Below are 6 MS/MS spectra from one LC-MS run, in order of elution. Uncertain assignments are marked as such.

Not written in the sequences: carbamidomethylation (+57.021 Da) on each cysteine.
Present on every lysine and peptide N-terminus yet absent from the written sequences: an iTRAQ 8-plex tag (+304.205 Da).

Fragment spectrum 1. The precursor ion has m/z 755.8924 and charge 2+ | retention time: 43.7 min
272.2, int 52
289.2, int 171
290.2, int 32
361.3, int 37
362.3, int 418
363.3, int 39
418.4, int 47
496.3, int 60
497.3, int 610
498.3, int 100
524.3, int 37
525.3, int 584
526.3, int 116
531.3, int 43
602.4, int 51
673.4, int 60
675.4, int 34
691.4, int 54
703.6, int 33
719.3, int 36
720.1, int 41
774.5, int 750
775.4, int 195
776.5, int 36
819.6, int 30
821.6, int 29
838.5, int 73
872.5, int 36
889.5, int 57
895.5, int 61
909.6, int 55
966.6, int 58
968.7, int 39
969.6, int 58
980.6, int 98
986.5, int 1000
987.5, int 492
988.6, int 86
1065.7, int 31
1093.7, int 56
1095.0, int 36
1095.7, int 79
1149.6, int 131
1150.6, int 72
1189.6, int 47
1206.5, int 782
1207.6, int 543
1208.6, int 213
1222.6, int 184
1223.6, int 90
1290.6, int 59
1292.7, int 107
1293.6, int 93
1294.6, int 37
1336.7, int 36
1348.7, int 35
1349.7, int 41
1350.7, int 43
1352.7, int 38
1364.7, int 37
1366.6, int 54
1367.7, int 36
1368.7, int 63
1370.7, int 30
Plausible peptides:
#1 GYPDTAALENR 99%
PTMs: only the fixed ones | Error: -1.8 ppm | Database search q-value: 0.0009 | From protein: Nuclear receptor co-repressor 2 (Ncor2, A0A0G2JU91) | Order not shown by the fragments: none
Fragment matches: 289.2 y2, 418.4 y3, 531.3 y4, 602.4 y5, 673.4 y6, 774.5 y7, 889.5 y8, 986.5 y9, 1149.6 y10, 362.3 b1, 525.3 b2, 838.5 b5, 909.6 b6, 980.6 b7, 1093.7 b8, 1222.6 b9, 1336.7 b10, 272.2 y2-NH3, 872.5 y8-NH3, 969.6 y9-NH3, 719.3 b4-H2O, 497.3 a2, 363.3 b1 isotope, 526.3 b2 isotope, 775.4 y7 isotope, 987.5 y9 isotope, 1150.6 y10 isotope, 1223.6 b9 isotope

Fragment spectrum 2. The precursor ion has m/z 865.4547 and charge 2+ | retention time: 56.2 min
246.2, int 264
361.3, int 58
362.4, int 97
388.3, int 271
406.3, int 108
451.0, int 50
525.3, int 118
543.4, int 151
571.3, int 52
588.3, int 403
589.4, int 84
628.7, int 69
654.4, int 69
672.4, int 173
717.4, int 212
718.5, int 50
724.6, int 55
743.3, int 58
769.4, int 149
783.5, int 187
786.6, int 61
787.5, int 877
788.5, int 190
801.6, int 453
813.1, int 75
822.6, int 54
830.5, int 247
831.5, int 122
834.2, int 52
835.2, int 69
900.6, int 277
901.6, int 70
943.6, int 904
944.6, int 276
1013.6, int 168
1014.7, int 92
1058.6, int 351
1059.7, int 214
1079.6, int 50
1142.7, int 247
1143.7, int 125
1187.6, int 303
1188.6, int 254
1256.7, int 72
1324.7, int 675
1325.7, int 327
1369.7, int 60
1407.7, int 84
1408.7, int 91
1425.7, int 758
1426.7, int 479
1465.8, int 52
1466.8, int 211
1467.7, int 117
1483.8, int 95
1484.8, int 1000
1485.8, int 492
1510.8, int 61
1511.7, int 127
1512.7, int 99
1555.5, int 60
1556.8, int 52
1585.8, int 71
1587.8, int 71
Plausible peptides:
#1 THEDILENLDAR 99%
PTMs: only the fixed ones | Error: -0.0 ppm | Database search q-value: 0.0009 | From protein: 3-mercaptopyruvate sulfurtransferase (Mpst, P97532) | Order not shown by the fragments: A11-R12
Fragment matches: 246.2 y2, 361.3 y3, 588.3 y5, 717.4 y6, 830.5 y7, 943.6 y8, 1058.6 y9, 1187.6 y10, 1324.7 y11, 406.3 b1, 543.4 b2, 672.4 b3, 787.5 b4, 900.6 b5, 1013.6 b6, 1142.7 b7, 1256.7 b8, 1369.7 b9, 1484.8 b10, 571.3 y5-NH3, 525.3 b2-H2O, 654.4 b3-H2O, 769.4 b4-H2O, 1466.8 b10-H2O, 589.4 y5 isotope, 718.5 y6 isotope, 788.5 b4 isotope, 831.5 y7 isotope, 901.6 b5 isotope, 944.6 y8 isotope, 1014.7 b6 isotope, 1059.7 y9 isotope, 1143.7 b7 isotope, 1188.6 y10 isotope, 1325.7 y11 isotope, 1485.8 b10 isotope

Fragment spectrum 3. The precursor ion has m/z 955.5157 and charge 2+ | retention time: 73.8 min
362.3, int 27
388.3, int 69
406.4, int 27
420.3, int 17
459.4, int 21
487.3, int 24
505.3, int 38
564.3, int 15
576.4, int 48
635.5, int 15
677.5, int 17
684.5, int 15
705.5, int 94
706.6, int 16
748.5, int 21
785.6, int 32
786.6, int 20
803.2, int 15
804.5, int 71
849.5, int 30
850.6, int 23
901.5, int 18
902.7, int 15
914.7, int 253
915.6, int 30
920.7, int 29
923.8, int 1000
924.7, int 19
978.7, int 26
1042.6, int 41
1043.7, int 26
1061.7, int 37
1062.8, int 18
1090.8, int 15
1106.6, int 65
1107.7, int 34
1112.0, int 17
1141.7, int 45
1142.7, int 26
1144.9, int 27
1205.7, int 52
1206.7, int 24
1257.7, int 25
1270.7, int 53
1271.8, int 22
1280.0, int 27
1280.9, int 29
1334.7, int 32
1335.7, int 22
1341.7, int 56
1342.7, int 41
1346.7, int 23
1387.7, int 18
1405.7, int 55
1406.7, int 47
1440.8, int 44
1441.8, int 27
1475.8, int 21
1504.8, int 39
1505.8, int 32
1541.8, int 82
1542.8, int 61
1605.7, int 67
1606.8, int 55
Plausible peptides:
#1 TVAEVQETLAEM[Oxidation]IR 99%
PTMs: oxidation on M12 | Error: +1.8 ppm | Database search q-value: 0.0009 | From protein: Gem-associated protein 5 (Gemin5, D3ZGD0) | Order not shown by the fragments: L9-A10, M12-R14
Fragment matches: 564.3 y4, 748.5 y6, 849.5 y7, 978.7 y8, 1106.6 y9, 1205.7 y10, 1334.7 y11, 1405.7 y12, 1504.8 y13, 406.4 b1, 505.3 b2, 576.4 b3, 705.5 b4, 804.5 b5, 1061.7 b7, 1346.7 b10, 1475.8 b11, 487.3 b2-H2O, 914.7 b6-H2O, 1257.7 b9-H2O, 706.6 b4 isotope, 1062.8 b7 isotope, 1107.7 y9 isotope, 1206.7 y10 isotope, 1335.7 y11 isotope, 1406.7 y12 isotope, 1505.8 y13 isotope

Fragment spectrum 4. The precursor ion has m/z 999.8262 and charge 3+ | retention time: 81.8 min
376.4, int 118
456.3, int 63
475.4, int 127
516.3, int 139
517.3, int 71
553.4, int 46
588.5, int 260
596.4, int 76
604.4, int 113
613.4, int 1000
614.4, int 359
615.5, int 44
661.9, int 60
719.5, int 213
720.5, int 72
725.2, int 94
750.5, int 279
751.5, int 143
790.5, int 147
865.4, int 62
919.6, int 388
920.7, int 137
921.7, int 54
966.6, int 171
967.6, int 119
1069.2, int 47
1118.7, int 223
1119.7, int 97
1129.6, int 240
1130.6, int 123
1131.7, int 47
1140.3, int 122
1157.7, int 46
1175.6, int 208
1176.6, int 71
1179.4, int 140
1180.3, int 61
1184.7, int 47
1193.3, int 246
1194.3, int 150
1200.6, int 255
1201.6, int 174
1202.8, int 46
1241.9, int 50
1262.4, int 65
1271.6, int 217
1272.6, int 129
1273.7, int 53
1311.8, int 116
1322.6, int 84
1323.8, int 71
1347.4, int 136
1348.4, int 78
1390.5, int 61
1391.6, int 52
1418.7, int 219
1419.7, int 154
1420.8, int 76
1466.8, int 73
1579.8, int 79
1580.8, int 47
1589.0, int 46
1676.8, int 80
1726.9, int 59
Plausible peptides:
#1 AVEDAEAQGFSGLFAAYTDHPPPFR 99%
PTMs: only the fixed ones | Error: -1.5 ppm | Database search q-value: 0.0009 | From protein: Vacuolar protein sorting-associated protein 18 homolog (Vps18, F7F0E9) | Order not shown by the fragments: A5-E6, A7-Q8, P22-R25
Fragment matches: 516.3 y4, 613.4 y5, 750.5 y6, 865.4 y7, 966.6 y8, 1129.6 y9, 1200.6 y10, 1271.6 y11, 1418.7 y12, 1589.0 y14, 1140.3 y21++, 1262.4 y23++, 1311.8 y24++, 376.4 b1, 475.4 b2, 604.4 b3, 719.5 b4, 919.6 b6, 1118.7 b8, 1175.6 b9, 588.5 b9++, 1322.6 b10, 661.9 b10++, 1466.8 b12, 1579.8 b13, 1726.9 b14, 1193.3 b20++, 1241.9 b21++, 596.4 y5-NH3, 1157.7 b9-H2O, 725.2 b12-H2O++, 790.5 b5 or b13++, 614.4 y5 isotope, 720.5 b4 isotope, 751.5 y6 isotope, 920.7 b6 isotope, 967.6 y8 isotope, 1119.7 b8 isotope, 1130.6 y9 isotope, 1176.6 b9 isotope, 1201.6 y10 isotope, 1272.6 y11 isotope, 1323.8 b10 isotope, 1419.7 y12 isotope, 1580.8 b13 isotope

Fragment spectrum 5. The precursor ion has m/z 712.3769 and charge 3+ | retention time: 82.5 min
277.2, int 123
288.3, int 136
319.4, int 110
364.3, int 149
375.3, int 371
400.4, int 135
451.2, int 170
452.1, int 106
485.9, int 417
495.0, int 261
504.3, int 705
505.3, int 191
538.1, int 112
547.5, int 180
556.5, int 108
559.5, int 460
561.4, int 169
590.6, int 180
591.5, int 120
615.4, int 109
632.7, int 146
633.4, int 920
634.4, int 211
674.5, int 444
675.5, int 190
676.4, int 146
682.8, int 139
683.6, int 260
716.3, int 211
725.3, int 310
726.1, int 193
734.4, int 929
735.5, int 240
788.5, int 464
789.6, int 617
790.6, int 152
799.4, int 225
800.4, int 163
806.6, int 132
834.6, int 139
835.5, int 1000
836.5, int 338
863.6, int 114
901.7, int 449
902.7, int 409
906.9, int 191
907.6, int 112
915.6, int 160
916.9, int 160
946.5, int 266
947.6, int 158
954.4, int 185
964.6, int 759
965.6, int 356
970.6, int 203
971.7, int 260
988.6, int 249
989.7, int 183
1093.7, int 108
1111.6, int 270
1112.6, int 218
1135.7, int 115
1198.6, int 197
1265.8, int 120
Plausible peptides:
#1 ELQLITEESNDLRDR 70%
Fragment matches: 559.5 y4, 788.5 y6, 547.5 b2, 901.7 b5

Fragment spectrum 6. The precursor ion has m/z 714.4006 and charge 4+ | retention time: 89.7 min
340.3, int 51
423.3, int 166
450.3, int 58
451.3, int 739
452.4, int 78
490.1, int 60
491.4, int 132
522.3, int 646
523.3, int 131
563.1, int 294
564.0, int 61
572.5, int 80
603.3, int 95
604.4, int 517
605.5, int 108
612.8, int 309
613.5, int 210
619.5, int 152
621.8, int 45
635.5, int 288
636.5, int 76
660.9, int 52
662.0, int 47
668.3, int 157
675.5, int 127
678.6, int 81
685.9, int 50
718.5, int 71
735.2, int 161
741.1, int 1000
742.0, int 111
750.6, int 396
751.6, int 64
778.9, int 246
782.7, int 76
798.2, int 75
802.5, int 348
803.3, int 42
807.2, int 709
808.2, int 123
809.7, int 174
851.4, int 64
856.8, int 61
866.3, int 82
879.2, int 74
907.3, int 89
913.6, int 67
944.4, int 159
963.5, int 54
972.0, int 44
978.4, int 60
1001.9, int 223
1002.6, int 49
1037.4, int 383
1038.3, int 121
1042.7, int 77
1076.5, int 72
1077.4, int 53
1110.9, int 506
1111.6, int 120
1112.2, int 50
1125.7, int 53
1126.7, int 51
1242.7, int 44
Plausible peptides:
#1 GELVPLETVLDM[Oxidation]LRDAM[Oxidation]LAK 99%
PTMs: oxidation on M12 and oxidation on M17 | Error: -2.5 ppm | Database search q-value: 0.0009 | Order not shown by the fragments: G1-E2, V4-L6, T8-V9, D11-M12
Fragment matches: 451.3 y1, 522.3 y2, 635.5 y3, 563.1 y7++, 619.5 y8++, 750.6 y10++, 807.2 y11++, 907.3 y13++, 491.4 b2, 604.4 b3, 913.6 b6, 1042.7 b7, 1242.7 b9, 678.6 b10++, 809.7 b12++, 866.3 b13++, 944.4 b14++, 1001.9 b15++, 1037.4 b16++, 1110.9 b17++, 1125.7 b8-H2O, 675.5 a4, 452.4 y1 isotope, 523.3 y2 isotope, 605.5 b3 isotope, 636.5 y3 isotope

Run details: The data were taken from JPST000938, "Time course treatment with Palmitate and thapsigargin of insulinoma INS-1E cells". Sample source (organism): Rattus rattus. The sample: material: INS-1E insulinoma cells; strain: INS-1E. Digestion was done with trypsin. Acquisition details: instrument LTQ Orbitrap Velos, fragmentation CID. Fragment masses are of low resolution, good to about 0.5 m/z.